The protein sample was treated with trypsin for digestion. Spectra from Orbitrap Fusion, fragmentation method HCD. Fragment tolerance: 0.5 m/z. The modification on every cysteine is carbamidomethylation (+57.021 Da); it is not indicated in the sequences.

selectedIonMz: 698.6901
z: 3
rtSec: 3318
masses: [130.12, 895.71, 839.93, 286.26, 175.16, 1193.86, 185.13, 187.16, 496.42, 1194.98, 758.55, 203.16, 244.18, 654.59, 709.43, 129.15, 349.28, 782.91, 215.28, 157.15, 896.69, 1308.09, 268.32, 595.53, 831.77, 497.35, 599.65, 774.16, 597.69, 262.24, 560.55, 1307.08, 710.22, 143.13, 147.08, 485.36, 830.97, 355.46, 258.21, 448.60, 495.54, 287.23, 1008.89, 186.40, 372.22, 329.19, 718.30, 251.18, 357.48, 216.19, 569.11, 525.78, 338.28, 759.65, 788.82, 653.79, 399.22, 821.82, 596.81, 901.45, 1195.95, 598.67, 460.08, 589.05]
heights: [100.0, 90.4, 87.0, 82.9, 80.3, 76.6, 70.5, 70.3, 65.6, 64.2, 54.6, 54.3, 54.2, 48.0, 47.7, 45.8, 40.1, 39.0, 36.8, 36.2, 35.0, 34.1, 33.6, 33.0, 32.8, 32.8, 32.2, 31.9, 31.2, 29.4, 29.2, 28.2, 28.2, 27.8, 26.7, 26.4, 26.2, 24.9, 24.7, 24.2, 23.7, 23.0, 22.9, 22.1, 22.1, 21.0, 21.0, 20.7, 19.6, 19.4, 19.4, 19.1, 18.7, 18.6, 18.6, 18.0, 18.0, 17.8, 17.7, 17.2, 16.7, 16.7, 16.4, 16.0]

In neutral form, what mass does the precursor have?
Multiplying (m/z − 1.00728) by 3 gives a neutral mass of 2093.048 Da.

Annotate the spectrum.
y1 +K	147.08
y2 +D	262.24
y3 +S	349.28
y4 +F	496.42
y5 +V	595.53
y6 +Y	758.55
y7 +H	895.71
y7^2+	448.60
y8 +I	1008.89
y9^2+ +Q	569.11
y10 +G	1193.86
y10^2+	597.69
y11 +L	1307.08
y12^2+ +Q	718.30
b2 +TT	203.16
b8	901.45
b3-H2O	286.26
a2 or y3^2+	175.16
y6 isotope	759.65
y7 isotope	896.69
y10 isotope	1194.98

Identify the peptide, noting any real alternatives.
TTTLNEQLGQIHYVFSDK
Posterior probability: 99%